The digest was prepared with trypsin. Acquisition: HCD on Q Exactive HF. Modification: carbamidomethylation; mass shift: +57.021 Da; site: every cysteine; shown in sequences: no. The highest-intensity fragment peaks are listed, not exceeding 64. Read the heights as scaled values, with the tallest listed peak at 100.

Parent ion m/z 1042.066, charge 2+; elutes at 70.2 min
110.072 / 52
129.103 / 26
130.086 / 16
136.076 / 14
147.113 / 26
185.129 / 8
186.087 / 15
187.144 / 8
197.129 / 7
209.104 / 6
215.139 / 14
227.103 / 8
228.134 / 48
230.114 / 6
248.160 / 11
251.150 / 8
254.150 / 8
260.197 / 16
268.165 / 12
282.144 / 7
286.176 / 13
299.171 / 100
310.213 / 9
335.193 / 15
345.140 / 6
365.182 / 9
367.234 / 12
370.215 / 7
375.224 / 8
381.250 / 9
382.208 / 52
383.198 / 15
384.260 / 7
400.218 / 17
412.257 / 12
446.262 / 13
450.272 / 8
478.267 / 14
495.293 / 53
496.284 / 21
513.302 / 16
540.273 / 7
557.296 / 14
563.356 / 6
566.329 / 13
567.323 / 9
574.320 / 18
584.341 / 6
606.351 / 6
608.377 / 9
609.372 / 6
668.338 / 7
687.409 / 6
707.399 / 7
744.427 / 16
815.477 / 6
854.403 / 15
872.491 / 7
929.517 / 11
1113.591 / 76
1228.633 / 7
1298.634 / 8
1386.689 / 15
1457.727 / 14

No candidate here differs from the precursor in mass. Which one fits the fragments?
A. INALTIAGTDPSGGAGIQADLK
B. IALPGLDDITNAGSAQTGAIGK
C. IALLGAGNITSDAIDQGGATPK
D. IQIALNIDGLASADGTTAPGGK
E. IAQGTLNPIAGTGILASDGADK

A, that is, INALTIAGTDPSGGAGIQADLK.

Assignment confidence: 0.90
Interpreted peaks: {"y1-H2O": 129.103, "y1-NH3": 130.086, "y1": 147.113, "AL internal": 185.129, "NA internal": 186.087, "LT-CO internal": 187.144, "LT-H2O internal": 197.129, "LT internal": 215.139, "b2": 228.134, "AGT internal": 230.114, "y2": 260.197, "ALT-H2O internal": 268.165, "b3-NH3": 282.144, "ALT internal": 286.176, "b3": 299.171, "AGTD internal": 345.140, "y3": 375.224, "a4": 384.260, "NALT internal": 400.218, "b4": 412.257, "y4": 446.262, "b5-H2O": 495.293, "b5-NH3": 496.284, "b5": 513.302, "y12^2": 557.296, "y5": 574.320, "b6-H2O": 608.377, "b6-NH3": 609.372, "y6": 687.409, "y7": 744.427, "y8": 815.477, "y9": 872.491, "y10": 929.517, "y12": 1113.591, "y13": 1228.633, "y15": 1386.689, "y16": 1457.727}